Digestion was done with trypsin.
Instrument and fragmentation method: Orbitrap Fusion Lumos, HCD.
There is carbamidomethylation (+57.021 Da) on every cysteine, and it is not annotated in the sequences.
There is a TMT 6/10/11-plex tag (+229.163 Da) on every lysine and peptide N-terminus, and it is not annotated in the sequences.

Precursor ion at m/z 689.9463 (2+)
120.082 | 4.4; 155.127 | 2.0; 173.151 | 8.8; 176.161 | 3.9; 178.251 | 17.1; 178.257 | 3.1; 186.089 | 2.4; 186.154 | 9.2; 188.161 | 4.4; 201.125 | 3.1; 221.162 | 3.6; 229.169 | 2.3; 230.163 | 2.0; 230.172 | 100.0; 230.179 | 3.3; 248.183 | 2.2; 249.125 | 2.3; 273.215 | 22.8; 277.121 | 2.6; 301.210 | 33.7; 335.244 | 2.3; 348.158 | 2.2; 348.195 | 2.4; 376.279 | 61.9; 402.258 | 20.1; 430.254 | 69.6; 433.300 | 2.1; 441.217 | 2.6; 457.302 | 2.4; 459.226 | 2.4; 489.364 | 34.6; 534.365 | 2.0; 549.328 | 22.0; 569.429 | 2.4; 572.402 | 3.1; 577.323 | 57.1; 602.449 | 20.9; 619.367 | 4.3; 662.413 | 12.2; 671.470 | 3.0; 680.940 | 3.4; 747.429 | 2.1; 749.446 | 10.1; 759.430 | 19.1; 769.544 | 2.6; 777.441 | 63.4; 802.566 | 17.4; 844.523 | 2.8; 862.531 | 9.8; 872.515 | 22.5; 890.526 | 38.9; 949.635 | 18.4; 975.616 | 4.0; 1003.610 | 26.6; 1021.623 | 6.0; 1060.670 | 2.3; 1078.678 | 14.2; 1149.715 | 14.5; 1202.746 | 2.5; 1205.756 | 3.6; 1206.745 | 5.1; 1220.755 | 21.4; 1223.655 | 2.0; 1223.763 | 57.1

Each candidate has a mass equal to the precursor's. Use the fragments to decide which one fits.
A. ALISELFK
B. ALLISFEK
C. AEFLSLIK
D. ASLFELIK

C, peptide AEFLSLIK.

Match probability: 99%
Fragment matches:
| m/z | ion |
|---|---|
| 376.28 | y(1) |
| 489.36 | y(2) |
| 602.45 | y(3) |
| 802.57 | y(5) |
| 949.64 | y(6) |
| 1078.68 | y(7) |
| 301.21 | b(1) |
| 430.25 | b(2) |
| 577.32 | b(3) |
| 777.44 | b(5) |
| 890.53 | b(6) |
| 1003.61 | b(7) |
| 671.47 | y(4)-H2O |
| 1060.67 | y(7)-H2O |
| 759.43 | b(5)-H2O |
| 872.52 | b(6)-H2O |
| 273.22 | a(1) |
| 402.26 | a(2) |
| 549.33 | a(3) |
| 749.45 | a(5) |
| 862.53 | a(6) |
| 975.62 | a(7) |
| 680.94 | prec-H2O(2+) |
| 201.13 | int. LS |
| 249.13 | int. EF-CO |
| 277.12 | int. EF |
| 348.20 | int. FLS |
| 120.08 | Imm-F |
| 230.17 | intact tag |